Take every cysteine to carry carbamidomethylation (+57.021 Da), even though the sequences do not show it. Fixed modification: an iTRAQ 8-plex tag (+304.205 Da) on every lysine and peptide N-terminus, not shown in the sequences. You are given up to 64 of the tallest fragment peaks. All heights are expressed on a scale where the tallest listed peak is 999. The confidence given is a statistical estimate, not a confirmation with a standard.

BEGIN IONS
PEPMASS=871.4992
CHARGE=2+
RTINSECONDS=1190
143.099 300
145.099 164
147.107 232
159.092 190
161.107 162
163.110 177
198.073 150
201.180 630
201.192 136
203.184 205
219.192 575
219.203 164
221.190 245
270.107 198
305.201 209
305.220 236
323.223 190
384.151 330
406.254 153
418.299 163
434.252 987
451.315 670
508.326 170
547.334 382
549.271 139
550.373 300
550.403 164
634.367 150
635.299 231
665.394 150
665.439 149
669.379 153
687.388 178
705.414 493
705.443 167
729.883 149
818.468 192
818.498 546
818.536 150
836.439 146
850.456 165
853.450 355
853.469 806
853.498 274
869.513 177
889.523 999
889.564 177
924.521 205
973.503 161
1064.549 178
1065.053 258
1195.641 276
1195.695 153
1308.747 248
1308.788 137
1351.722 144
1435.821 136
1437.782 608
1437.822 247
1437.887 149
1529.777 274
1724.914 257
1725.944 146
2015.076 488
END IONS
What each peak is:
b6 889.523
b1 434.252
y5 853.469
y1 451.315
b5 818.498
b4 705.414
b2 547.334
y9 1195.641
y10 1308.747
y6 924.521
b4-H2O 687.388
a1 406.254
y3 669.379
b3 634.367
y5-NH3 836.439
Peptide: EISALAPSSMK - very strong
PTMs: only the fixed ones
Formula: C62[13C]14H132N18[15N]2O23S
Error: -3.8 ppm
Cleavages seen: 8 of 10
Observed mass: 1740.984 Da
Stretches of unproven order: P7-S8, S9-M10

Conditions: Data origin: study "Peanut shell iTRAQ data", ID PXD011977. Derived from Arachis hypogaea. Conditions of this sample: run type: fraction series; material: shell; extract: high-pH reversed-phase peptide fraction; itraq channels: mixed treatment conditions. Digestion protease: trypsin. The data come from TripleTOF 5600.